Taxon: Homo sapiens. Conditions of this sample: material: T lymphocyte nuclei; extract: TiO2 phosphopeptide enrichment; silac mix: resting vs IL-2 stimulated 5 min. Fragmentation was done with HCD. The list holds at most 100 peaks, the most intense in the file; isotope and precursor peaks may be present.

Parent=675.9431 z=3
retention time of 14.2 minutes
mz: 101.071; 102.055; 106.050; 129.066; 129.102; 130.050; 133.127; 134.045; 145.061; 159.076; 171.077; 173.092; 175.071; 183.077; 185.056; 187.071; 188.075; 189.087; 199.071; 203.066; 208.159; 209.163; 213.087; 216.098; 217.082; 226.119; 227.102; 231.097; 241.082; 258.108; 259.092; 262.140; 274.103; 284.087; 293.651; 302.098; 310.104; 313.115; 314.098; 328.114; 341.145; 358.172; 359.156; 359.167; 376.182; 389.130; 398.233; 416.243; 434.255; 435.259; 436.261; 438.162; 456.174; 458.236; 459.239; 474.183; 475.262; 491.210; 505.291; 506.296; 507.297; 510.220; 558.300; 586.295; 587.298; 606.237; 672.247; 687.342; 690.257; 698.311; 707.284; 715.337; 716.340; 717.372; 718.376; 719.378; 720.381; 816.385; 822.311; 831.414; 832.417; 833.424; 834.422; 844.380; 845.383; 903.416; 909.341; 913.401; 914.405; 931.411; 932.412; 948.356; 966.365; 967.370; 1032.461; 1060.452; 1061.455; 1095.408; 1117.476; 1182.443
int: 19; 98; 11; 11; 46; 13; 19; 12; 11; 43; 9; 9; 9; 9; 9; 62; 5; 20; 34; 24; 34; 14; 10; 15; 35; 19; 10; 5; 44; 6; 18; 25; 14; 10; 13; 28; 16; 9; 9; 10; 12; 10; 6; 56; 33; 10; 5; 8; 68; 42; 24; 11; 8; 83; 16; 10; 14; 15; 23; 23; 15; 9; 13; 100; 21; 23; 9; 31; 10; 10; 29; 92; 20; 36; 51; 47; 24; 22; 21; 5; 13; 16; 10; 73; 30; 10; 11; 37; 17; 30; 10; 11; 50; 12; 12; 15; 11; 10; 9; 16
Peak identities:
- 134.045: y1 +D
- 262.140: y2 +K
- 376.182: y3 +N
- 491.210: y4 +D
- 606.237: y5 +D
- 707.284: y6 +T
- 822.311: y7 +D
- 909.341: y8 +S
- 966.365: y9 +G
- 1095.408: y10 +E
- 1182.443: y11 +S
- 359.167: b3 +RSD
- 458.236: b4 +V
- 586.295: b5 +Q
- 293.651: b5++
- 715.337: b6 +E
- 358.172: b6++
- 844.380: b7 +E
- 931.411: b8 +S
- 1060.452: b9 +E
- 1117.476: b10 +G
- 359.156: y3-NH3
- 474.183: y4-NH3
- 690.257: y6-NH3
- 948.356: y9-H2O
- 698.311: b6-NH3
- 913.401: b8-H2O
- 558.300: a5
- 687.342: a6
- 816.385: a7
- 903.416: a8
- 1032.461: a9
- 145.061: int. GS
- 159.076: int. EG-CO
- 175.071: int. SD-CO
- 185.056: int. SD-H2O
- 187.071: int. EG
- 189.087: int. ES-CO
- 199.071: int. ES-H2O
- 203.066: int. SD
- 217.082: int. ES
- 231.097: int. EE-CO
- 241.082: int. EE-H2O
- 258.108: int. QE
- 259.092: int. EE
- 274.103: int. SEG
- 389.130: int. EGSD
- 101.071: imm Q
- 102.055: imm E
- 188.075: int. EG isotope
- 459.239: b4 isotope
- 587.298: b5 isotope
- 716.340: b6 isotope
- 845.383: b7 isotope
- 914.405: b8-H2O isotope
- 932.412: b8 isotope
- 967.370: y9 isotope
- 1061.455: b9 isotope
First choice: RSDVQEESEGSDTDDNKD 0.99
Modified residues: none | Bond coverage: 15 of 17 | Protein: Tyrosine-protein kinase BAZ1B (BAZ1B, Q9UIG0) | Protein's organism: Homo sapiens | Residues whose order the peaks leave open: R1-D3